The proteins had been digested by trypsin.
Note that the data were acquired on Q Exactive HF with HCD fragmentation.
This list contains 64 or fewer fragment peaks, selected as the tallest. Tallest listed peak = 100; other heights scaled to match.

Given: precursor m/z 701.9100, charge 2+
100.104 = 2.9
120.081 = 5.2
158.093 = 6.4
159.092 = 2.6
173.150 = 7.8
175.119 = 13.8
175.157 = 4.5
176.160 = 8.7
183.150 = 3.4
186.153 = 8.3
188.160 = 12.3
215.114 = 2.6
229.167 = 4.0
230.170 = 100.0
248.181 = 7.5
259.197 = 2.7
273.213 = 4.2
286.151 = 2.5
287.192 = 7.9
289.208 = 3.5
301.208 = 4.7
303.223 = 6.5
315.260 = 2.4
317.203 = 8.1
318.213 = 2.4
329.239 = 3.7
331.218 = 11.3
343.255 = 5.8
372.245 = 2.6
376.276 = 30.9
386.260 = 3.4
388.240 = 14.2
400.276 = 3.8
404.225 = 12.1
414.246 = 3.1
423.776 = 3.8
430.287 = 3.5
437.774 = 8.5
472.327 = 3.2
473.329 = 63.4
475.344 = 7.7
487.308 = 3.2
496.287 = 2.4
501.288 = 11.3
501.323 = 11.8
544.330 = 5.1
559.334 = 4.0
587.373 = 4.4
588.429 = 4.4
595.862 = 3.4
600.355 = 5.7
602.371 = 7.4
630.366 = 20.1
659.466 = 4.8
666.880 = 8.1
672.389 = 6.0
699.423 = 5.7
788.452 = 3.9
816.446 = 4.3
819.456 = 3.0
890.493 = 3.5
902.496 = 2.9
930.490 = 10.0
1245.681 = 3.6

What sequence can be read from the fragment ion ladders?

At charge 2+, a precursor m/z of 701.9100 gives a neutral mass of 1401.805 Da.

In the y series, reading runs from the C-terminus and begins at water plus a proton (19.018):
y1 376.276: +357.258 = K(+229.16)
y2 473.329: +97.053 = P
y3 587.373: +114.044 = N
y5 902.496: +315.123 = maybe E + W; order not shown
MH+ - last y ion: 500.32 = a stretch that the mass alone does not identify

With a proton (1.007) as the starting point, the b ladder from the N-terminus reads:
b1 331.218: +330.211 = T with the terminal +229.16
b2 388.240: +57.022 = G
b3 501.323: +113.083 = L/I
b4 630.366: +129.043 = E
b5 816.446: +186.080 = W
b6 930.490: +114.044 = N
MH+ minus water minus the last b ion: 454.31 = maybe K(+229.16) + P; order not shown

Assigned peptide (tmt)-TGLEWNPK(tmt), theoretical mass 1401.802 Da. Note that the steps do not separate L from I.

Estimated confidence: 0.99
Assignments: W immonium 159.092; cleaved tag 230.170; a1 303.223; b1 331.218; y1 376.276; b2 388.240; y2 473.329; b3 501.323; y3 587.373; a4 602.371; b4 630.366; a5 788.452; b5 816.446; y5 902.496; b6 930.490